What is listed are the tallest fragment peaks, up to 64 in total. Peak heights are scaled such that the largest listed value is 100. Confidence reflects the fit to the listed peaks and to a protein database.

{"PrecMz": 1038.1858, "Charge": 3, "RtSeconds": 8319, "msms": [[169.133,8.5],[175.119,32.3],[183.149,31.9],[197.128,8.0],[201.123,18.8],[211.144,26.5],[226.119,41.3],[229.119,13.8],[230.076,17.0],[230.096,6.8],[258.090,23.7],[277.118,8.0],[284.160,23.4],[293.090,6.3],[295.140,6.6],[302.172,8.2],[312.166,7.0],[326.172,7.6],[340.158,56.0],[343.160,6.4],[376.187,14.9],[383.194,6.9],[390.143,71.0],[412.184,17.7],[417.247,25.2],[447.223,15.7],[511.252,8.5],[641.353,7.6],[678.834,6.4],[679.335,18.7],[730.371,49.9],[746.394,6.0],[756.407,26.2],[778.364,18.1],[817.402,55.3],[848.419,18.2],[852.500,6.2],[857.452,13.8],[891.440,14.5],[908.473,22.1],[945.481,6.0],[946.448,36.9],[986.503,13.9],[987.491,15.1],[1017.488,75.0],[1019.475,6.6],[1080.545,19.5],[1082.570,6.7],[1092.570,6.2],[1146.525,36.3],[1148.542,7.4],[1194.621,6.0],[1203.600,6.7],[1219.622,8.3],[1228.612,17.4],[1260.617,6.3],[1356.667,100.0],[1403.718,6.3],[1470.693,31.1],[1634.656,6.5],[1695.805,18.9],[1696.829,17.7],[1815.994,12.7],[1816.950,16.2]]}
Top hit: TSLFDVDIIDLANPQNPLEAESPTDLER [highly likely, 90%]
Modifications: none | Chemical formula: C135H214N34O50 | Share of listed intensity explained: 56% | Backbone bonds with an ion: 13 of 27 | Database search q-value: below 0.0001 | Neutral mass: 3111.536 Da
Fragment assignments: 175.119 (y(1) +R) | 417.247 (y(3) +LE) | 730.371 (y(6) +PTD) | 817.402 (y(7) +S) | 946.448 (y(8) +E) | 1017.488 (y(9) +A) | 1146.525 (y(10) +E) | 1356.667 (y(12) +PL) | 678.834 (y(12)++) | 1470.693 (y(13) +N) | 1695.805 (y(15) +PQ) | 848.419 (y(15)++) | 302.172 (b(3) +TSL) | 778.364 (b(7)) | 891.440 (b(8) +I) | 284.160 (b(3)-H2O) | 986.503 (b(9)-H2O) | 183.149 (internal-PL-CO) | 201.123 (internal-SL) | 211.144 (internal-PL) | 226.119 (internal-PQ) | 229.119 (internal-DI) | 376.187 (internal-LFD)

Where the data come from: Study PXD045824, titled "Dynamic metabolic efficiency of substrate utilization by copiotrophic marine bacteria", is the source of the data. Species listed for the study: Alteromonas macleodii and Ruegeria pomeroyi DSS-3. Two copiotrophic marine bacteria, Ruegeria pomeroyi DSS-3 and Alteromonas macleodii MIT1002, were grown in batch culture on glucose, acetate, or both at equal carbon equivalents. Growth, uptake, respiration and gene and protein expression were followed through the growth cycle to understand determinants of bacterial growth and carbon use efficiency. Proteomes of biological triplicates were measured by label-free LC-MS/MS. Conditions of this sample: strain: DSS-3; material: cells; medium: acetate. Proteins were digested with trypsin. Spectra from Orbitrap Fusion.